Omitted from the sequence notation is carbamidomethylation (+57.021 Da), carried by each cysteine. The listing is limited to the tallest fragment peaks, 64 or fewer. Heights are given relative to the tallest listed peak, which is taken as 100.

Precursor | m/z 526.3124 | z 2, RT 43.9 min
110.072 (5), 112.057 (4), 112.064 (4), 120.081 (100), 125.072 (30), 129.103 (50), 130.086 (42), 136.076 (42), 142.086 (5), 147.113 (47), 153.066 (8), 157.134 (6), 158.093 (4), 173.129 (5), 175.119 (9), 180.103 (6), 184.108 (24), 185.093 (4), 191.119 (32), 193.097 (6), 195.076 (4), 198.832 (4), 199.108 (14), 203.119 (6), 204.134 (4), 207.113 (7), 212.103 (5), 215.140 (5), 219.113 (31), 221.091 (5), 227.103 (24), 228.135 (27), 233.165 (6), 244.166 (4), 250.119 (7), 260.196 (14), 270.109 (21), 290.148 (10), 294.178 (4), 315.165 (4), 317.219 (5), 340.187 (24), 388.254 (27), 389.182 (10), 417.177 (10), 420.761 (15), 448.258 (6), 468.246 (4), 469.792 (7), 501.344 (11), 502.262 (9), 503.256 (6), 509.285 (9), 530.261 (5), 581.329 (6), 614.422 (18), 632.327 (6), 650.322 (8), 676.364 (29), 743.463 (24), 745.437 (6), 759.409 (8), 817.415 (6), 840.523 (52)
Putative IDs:
  NPPELIAGLK: 99%
PTMs: none
Elemental formula: C48H82N12O14
Calculated mass: 1050.6073 Da
Precursor mass error: +2.8 ppm
Backbone bonds with an ion: 8 of 9
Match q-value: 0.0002
Protein match: cysteine-S-conjugate beta-lyase (TPE_1090, S6A3I5)
Protein positions: 78-87
Neutral mass: 1050.610 Da
Order not shown by the fragments: N1-P2
Ions assigned: 147.113 -> y1 | 260.196 -> y2 | 317.219 -> y3 | 388.254 -> y4 | 501.344 -> y5 | 614.422 -> y6 | 743.463 -> y7 | 840.523 -> y8 | 420.761 -> y8++ | 212.103 -> b2 | 129.103 -> y1-H2O | 130.086 -> y1-NH3 | 195.076 -> b2-NH3 | 184.108 -> a2 | 340.187 -> internal PEL | 581.329 -> internal PELIAG

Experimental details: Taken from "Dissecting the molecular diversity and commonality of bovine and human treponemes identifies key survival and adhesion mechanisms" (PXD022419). Conditions of this sample: organism: Treponema pedis; material: cell pellet. Digestion protease: trypsin. Note that the instrument was Q Exactive.